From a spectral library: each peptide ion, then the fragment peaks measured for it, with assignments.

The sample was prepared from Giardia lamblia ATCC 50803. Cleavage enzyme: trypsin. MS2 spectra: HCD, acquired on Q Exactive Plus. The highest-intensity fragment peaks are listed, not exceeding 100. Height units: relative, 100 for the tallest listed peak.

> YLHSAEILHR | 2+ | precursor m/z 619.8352
86.0970	100	imm. L/I
87.0559	8	?
89.0715	7	?
101.0714	19	?
102.0553	19	imm. E
104.0533	7	?
110.0717	70	imm. H
115.0868	9	?
120.0810	34	?
126.0551	7	?
129.0661	7	?
129.1025	67	?
130.0868	13	?
133.0430	23	?
136.0758	44	imm. Y
141.0658	6	?
141.1025	6	?
143.1180	7	?
147.0760	5	?
147.1130	25	?
157.0974	7	?
157.1335	14	?
158.0929	10	y1-NH3
159.0765	8	?
159.1127	6	?
169.0970	8	?
169.1334	5	?
171.1131	5	?
173.0923	8	?
173.1287	53	?
175.1191	49	y1
181.0972	6	?
183.0767	7	?
183.1133	6	?
185.0923	7	?
185.1284	9	?
187.1443	6	?
197.1283	14	?
199.1083	7	?
199.1804	8	?
200.1032	9	?
201.1233	32	?
202.0826	6	?
207.1125	6	?
212.1035	9	?
215.1389	7	?
216.0981	6	?
217.0824	6	?
218.0600	6	?
219.1495	7	?
225.0984	13	?
226.0817	5	?
226.1548	6	?
228.1346	9	?
229.1190	6	?
231.0978	6	?
242.1493	6	?
244.0921	5	?
244.1656	7	?
247.1101	7	?
249.1595	20	a2
251.1507	6	?
252.1327	7	?
254.1494	7	?
258.1453	5	?
264.1735	7	?
270.1446	15	?
275.0808	6	?
276.1645	8	?
379.7114	8	?
386.2386	6	?
396.2018	7	b3-H2O
414.2144	22	b3
472.7568	35	y8-H2O++
481.7624	64	y8++
499.2990	8	?
503.2593	9	?
562.2969	19	?
562.7911	35	?
564.7839	6	?
571.3030	38	?
578.2500	7	?
603.3234	12	?
608.2896	6	?
611.2962	6	?
611.8110	6	?
658.2617	5	?
667.3907	9	y5
679.3251	6	?
701.3622	10	?
738.4310	18	y6
791.3611	7	?
793.3396	8	?
808.3821	8	?
825.4609	52	y7
923.3879	12	?
962.5192	21	y8
968.5118	5	?
1036.4849	10	?
1037.4696	15	?
Match probability: 98%